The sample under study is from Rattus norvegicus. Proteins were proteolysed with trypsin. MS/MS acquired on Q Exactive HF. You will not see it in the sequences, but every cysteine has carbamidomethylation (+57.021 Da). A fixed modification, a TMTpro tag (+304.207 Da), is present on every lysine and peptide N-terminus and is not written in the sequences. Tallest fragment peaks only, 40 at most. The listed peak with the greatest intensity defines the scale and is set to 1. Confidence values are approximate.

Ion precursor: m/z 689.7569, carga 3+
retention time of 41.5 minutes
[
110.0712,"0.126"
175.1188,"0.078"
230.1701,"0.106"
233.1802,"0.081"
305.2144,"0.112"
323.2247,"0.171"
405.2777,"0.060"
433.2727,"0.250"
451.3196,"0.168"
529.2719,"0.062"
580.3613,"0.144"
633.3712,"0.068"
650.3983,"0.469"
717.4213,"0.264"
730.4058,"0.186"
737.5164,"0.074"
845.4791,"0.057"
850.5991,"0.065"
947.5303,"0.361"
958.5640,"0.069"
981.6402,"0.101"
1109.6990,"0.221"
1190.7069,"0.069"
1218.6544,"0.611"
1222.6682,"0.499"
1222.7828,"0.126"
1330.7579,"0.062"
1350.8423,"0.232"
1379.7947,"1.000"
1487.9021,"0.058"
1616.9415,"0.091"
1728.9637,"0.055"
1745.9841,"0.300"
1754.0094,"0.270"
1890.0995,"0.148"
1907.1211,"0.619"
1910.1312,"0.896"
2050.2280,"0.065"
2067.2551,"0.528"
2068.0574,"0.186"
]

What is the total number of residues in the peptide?
Number of residues: 9.

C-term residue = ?
Lysine (K).

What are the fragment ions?
y(1) +K = 451.32, y(2) +E = 580.36, y(3) +H = 717.42, y(4) +Q = 845.48, y(5) +L = 958.56, y(8) +LMQ = 1330.76, b(1) +K = 737.52, b(2) +L = 850.60, b(3) +M = 981.64, b(4) +Q = 1109.70, b(5) +L = 1222.78, b(6) +Q = 1350.84, b(7) +H = 1487.90, b(8) +E = 1616.94, precursor = 2067.26, imm(H) = 110.07, tag ion = 305.21

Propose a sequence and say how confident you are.
KLMQLQHEK
Estimated confidence: confident